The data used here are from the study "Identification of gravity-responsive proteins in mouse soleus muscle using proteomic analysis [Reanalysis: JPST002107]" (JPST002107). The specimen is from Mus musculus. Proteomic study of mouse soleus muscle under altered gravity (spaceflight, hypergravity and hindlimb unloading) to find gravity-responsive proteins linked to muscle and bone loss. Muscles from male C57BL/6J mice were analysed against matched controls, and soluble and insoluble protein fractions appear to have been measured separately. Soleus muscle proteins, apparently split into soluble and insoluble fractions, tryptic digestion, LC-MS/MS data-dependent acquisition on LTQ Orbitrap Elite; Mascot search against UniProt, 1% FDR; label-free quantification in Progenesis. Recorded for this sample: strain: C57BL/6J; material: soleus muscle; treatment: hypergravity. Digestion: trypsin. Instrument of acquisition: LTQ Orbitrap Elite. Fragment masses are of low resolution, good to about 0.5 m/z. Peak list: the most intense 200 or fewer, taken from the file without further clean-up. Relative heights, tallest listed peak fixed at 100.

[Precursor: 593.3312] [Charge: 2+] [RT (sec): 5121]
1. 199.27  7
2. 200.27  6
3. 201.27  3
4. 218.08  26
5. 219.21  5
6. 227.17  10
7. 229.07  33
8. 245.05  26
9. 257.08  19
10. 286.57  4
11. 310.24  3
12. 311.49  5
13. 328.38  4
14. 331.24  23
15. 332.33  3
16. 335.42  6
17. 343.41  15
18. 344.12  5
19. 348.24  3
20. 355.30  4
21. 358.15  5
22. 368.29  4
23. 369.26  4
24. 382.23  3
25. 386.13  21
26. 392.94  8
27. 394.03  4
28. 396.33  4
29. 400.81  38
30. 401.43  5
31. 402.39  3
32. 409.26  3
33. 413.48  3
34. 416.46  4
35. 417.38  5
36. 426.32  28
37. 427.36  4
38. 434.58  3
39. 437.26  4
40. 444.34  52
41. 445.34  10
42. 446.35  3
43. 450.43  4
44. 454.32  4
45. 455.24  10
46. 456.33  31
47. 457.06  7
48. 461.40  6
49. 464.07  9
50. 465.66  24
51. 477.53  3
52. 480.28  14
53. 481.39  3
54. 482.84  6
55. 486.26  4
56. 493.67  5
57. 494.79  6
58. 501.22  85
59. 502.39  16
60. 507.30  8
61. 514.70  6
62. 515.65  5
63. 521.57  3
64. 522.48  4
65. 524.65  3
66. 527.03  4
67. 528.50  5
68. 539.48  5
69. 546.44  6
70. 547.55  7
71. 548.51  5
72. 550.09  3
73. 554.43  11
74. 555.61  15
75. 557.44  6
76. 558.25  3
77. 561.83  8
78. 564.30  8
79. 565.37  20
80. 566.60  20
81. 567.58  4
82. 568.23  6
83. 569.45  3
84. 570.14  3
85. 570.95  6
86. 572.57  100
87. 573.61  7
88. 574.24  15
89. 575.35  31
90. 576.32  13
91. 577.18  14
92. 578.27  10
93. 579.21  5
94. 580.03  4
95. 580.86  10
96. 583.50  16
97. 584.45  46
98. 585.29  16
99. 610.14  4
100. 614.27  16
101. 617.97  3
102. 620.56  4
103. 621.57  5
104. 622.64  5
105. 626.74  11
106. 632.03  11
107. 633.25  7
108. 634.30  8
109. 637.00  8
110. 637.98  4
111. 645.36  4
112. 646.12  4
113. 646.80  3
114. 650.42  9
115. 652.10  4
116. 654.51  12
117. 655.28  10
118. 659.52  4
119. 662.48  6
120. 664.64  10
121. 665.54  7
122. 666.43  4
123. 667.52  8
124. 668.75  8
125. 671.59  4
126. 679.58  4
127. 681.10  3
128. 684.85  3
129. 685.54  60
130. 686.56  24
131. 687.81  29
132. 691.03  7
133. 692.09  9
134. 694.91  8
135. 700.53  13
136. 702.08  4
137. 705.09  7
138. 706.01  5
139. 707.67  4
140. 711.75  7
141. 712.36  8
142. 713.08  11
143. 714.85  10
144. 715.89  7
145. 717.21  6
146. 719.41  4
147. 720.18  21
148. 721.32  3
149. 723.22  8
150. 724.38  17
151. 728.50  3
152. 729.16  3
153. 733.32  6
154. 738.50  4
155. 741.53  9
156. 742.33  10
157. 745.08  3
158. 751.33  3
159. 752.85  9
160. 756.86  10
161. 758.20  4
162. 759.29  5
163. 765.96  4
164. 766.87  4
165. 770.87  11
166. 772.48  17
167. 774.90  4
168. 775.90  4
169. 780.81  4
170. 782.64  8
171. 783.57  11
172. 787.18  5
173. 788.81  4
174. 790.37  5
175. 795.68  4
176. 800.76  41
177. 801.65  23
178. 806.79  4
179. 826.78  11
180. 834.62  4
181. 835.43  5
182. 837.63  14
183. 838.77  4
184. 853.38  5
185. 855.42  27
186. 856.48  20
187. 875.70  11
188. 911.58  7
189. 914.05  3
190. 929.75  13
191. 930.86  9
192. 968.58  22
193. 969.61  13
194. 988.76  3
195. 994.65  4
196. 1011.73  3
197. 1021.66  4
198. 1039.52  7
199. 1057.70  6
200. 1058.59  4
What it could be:
1. C[Pyro-carbamidomethyl]IEDLKLLAK: 75%
Peaks accounted for:
mz,ion
218.08,y2+
331.24,y3+
444.34,y4+
572.57,y5+
685.54,y6+
343.41,y6++
800.76,y7+
400.81,y7++
257.08,b2+
386.13,b3+
501.22,b4+
614.27,b5+
742.33,b6+
855.42,b7+
968.58,b8+
1039.52,b9+
426.32,y4-H2O+
783.57,y7-NH3+
911.58,y8-H2O+
456.33,y8-H2O++
724.38,b6-H2O+
229.07,a2+
358.15,a3+
584.45,precursor-H2O++
445.34,y4+ M+1
502.39,b4+ M+1
573.61,y5+ M+1
686.56,y6+ M+1
801.65,y7+ M+1
969.61,b8+ M+1